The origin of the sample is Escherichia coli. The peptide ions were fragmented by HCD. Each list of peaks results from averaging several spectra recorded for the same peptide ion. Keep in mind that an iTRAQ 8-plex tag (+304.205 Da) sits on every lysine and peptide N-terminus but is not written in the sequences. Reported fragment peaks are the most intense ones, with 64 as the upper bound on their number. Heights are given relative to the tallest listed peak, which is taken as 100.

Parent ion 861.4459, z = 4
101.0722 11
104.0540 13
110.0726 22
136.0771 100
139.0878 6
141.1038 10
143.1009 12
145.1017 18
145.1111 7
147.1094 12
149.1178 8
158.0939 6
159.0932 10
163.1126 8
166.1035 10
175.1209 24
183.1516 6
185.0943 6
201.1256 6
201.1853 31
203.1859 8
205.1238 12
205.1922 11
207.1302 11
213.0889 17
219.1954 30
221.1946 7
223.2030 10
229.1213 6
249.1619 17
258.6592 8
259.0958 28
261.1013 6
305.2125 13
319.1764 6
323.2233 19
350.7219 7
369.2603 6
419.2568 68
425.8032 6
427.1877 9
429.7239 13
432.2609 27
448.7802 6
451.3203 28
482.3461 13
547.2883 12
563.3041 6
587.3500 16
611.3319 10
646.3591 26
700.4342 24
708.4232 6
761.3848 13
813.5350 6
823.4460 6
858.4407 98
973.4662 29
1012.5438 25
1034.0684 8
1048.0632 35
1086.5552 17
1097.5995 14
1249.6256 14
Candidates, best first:
1. NPALITMFDRPTFSAGAVYIDPDVDISGR - 0.99
PTMs: only the fixed ones; Residues the ladder does not order: P2-A3, I5-G16, S27-G28
Annotated peaks:
101.0722 11 n/a
104.0540 13 M immonium
110.0726 22 n/a
136.0771 100 Y immonium
139.0878 6 n/a
141.1038 10 n/a
143.1009 12 n/a
145.1017 18 n/a
145.1111 7 n/a
147.1094 12 n/a
149.1178 8 n/a
158.0939 6 y1-NH3
159.0932 10 n/a
163.1126 8 n/a
166.1035 10 n/a
175.1209 24 y1
183.1516 6 n/a
185.0943 6 internal DP-CO
201.1256 6 internal IS
201.1853 31 n/a
203.1859 8 n/a
205.1238 12 n/a
205.1922 11 n/a
207.1302 11 n/a
213.0889 17 internal DP
219.1954 30 n/a
221.1946 7 n/a
223.2030 10 n/a
229.1213 6 internal ID
249.1619 17 n/a
258.6592 8 n/a
259.0958 28 n/a
261.1013 6 n/a
305.2125 13 tag ion
319.1764 6 y3
323.2233 19 n/a
350.7219 7 n/a
369.2603 6 n/a
419.2568 68 b1
425.8032 6 n/a
427.1877 9 internal DPDV
429.7239 13 y8²⁺
432.2609 27 y4
448.7802 6 n/a
451.3203 28 n/a
482.3461 13 n/a
547.2883 12 y5
563.3041 6 n/a
587.3500 16 b3
611.3319 10 n/a
646.3591 26 y6
700.4342 24 b4
708.4232 6 n/a
761.3848 13 y7
813.5350 6 n/a
823.4460 6 n/a
858.4407 98 y8
973.4662 29 y9
1012.5438 25 b16²⁺
1034.0684 8 n/a
1048.0632 35 b17²⁺
1086.5552 17 y10
1097.5995 14 b18²⁺
1249.6256 14 y11